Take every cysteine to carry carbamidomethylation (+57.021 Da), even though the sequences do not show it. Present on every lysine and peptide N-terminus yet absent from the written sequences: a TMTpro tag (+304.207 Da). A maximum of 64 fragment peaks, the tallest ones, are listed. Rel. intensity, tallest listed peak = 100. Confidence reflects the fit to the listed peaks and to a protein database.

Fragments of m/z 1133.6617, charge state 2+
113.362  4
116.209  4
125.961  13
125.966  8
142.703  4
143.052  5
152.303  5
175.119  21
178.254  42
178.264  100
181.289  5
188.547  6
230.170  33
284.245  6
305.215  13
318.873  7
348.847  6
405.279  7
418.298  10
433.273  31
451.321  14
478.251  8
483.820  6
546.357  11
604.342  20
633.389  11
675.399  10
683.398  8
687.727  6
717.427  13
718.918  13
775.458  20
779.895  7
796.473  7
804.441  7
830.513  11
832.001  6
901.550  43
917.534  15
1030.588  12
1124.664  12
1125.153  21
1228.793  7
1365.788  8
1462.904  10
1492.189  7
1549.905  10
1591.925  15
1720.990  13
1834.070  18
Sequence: QLEEKEALISQLTR
Confidence: very likely, 90%
PTMs: only the fixed ones
Calculated mass: 2265.3189 Da
Precursor mass error: -4.5 ppm
Bonds covered: 10 of 13
Fragment annotation:
175.119 → y1
604.342 → y5
717.427 → y6
830.513 → y7
901.550 → y8
1030.588 → y9
1462.904 → y10
1591.925 → y11
796.473 → y11++
1720.990 → y12
1834.070 → y13
917.534 → y13++
433.273 → b1
546.357 → b2
675.399 → b3
804.441 → b4
1365.788 → b6
718.918 → b7++
1549.905 → b8
775.458 → b8++
832.001 → b9++
405.279 → a1
1124.664 → precursor-H2O++
1125.153 → precursor-NH3++
633.389 → internal-KEA
305.215 → intact tag

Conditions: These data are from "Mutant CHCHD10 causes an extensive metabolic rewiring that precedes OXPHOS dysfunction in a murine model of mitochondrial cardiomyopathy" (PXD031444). Species: Mus musculus. Sample details: material: heart. For digestion, trypsin was used. How were the spectra acquired? On Orbitrap Fusion Lumos, using HCD.